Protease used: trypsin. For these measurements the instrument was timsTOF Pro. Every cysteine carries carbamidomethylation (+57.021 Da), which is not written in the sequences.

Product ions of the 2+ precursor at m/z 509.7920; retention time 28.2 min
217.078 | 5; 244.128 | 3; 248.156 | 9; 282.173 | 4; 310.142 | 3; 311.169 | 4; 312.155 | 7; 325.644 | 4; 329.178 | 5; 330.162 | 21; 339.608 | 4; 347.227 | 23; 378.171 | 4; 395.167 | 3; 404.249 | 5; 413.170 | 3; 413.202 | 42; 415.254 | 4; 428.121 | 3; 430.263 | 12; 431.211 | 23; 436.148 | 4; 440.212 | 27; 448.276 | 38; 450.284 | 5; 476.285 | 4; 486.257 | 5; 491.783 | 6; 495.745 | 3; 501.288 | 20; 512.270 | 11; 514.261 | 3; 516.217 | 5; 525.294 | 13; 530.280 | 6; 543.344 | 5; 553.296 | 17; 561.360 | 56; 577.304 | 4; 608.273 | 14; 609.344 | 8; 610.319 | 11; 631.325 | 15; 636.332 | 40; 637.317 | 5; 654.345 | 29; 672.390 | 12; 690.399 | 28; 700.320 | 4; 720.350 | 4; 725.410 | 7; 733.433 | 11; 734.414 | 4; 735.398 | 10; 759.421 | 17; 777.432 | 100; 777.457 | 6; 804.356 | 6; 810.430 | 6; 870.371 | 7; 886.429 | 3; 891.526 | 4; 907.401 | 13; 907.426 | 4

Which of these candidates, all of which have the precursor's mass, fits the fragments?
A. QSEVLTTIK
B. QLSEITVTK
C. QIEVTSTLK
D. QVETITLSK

B, sequence QLSEITVTK. Matched b and y ion counts: 0 for A, 7 for B, 2 for C and 3 for D.

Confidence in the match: 99%
What each peak is: y2 (248.16); y3 (347.23); y4 (448.28); y5 (561.36); y6 (690.40); y7 (777.43); b3 (329.18); y4-H2O (430.26); y5-H2O (543.34); y6-H2O (672.39); y7-H2O (759.42); b3-H2O (311.17); b3-NH3 (312.16); b4-H2O (440.21); b5-H2O (553.30); b6-H2O (654.35); precursor-NH3(2+) (501.29); internal LSE (330.16); internal ITVT (415.25); internal SEIT (431.21)